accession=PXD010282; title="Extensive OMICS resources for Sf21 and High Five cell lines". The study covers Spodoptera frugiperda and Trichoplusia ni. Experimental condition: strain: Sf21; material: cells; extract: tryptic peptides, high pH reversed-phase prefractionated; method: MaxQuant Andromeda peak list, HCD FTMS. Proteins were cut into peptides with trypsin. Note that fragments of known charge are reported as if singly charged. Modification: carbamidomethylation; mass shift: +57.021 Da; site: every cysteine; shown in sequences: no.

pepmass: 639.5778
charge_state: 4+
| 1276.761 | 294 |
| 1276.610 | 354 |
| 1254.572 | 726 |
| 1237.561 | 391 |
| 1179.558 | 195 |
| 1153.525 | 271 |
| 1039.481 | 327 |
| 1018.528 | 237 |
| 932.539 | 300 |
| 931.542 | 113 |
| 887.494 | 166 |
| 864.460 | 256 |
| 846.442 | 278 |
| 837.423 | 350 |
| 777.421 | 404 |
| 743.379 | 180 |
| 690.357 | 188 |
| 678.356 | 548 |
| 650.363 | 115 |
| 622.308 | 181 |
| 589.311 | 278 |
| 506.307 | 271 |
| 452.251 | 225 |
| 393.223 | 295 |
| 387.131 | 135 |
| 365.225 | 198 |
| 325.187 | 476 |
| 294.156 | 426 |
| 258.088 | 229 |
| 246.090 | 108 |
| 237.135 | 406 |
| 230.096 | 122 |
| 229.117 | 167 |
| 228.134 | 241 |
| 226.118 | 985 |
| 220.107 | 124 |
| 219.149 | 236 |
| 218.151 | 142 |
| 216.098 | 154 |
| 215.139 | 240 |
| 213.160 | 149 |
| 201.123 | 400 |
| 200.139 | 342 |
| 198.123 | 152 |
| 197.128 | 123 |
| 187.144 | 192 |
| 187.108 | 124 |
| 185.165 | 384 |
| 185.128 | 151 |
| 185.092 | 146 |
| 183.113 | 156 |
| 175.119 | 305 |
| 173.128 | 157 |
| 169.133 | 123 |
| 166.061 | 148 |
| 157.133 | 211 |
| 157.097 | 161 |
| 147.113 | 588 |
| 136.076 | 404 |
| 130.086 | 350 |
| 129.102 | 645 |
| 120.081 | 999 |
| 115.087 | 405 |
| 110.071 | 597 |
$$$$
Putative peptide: VHGVLN(+0.98)GVSPQVITNSDFTHSFAK, probable, 95%
Mods: deamidation on N6
Elemental formula: C114H175N31O36
Intensity explained: 71%
Bond coverage: 17 of 23
From protein: SFRICE_009682 (SFRICE_009682, A0A2H1WEE5)
Protein positions: 214-237
Taxon: Spodoptera frugiperda
Neutral mass: 2554.282 Da
Peak assignments: [(110.071, "imm(H)"), (120.081, "imm(F)"), (129.102, "y1-H2O"), (130.086, "y1-NH3"), (147.113, "y1"), (157.097, "int(GV)"), (183.113, "y3 2+"), (185.092, "int(SP)"), (185.165, "int(VL-CO)"), (187.108, "int(VS)"), (187.144, "int(IT-CO)"), (197.128, "int(IT-H2O)"), (198.123, "int(PQ-CO)"), (200.139, "y2-H2O"), (201.123, "y2-NH3"), (213.160, "int(VL)"), (215.139, "int(IT)"), (216.098, "int(TN)"), (218.151, "y2"), (226.118, "int(PQ)"), (228.134, "int(QV)"), (229.117, "int(LN(+0.98))"), (237.135, "b2"), (294.156, "b3"), (325.187, "int(PQV)"), (393.223, "b4"), (452.251, "y4"), (506.307, "b5"), (589.311, "y5"), (650.363, "a7"), (678.356, "b7"), (690.357, "y6"), (777.421, "b8"), (837.423, "y7"), (846.442, "b9-H2O"), (864.460, "b9"), (1039.481, "y9"), (1153.525, "y10"), (1254.572, "y11")]